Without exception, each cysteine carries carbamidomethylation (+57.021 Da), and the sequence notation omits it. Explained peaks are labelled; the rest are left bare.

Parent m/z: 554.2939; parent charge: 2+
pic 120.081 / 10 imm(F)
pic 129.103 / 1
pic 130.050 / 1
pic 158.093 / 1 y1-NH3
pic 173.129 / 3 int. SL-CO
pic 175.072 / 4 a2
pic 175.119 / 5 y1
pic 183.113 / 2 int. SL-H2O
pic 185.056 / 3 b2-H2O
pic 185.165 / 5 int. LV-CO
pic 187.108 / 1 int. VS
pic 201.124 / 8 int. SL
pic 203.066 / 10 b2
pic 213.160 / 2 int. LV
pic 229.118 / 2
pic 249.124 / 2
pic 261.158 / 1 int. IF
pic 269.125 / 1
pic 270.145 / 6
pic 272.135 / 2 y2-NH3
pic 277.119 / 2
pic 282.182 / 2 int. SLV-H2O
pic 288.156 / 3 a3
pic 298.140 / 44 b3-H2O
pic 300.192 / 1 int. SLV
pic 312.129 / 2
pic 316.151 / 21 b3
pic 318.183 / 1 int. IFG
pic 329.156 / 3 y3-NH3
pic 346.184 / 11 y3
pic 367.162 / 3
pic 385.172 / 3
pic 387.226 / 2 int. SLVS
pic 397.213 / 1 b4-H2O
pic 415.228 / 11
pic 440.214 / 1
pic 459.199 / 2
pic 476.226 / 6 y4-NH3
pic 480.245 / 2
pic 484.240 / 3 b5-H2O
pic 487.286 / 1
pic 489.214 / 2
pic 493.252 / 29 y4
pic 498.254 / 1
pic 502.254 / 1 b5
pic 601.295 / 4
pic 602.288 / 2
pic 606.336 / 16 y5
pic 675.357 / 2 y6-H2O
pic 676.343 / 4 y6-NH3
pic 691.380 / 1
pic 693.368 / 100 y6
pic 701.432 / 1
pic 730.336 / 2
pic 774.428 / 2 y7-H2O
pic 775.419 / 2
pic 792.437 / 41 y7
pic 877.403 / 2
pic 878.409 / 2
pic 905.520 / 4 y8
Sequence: DSLVSIFGNR
Posterior probability: 0.99
Could also be: none
Modifications: none
Elemental formula: C48H78N14O16
Theoretical neutral mass: 1106.5720 Da
From protein: Peroxiredoxin-5, mitochondrial (PRDX5, P30044)
Position in protein: 167-176
Species: Homo sapiens
Observed mass: 1106.573 Da

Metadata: Sampled organism(s): Homo sapiens. Acquired with HCD fragmentation.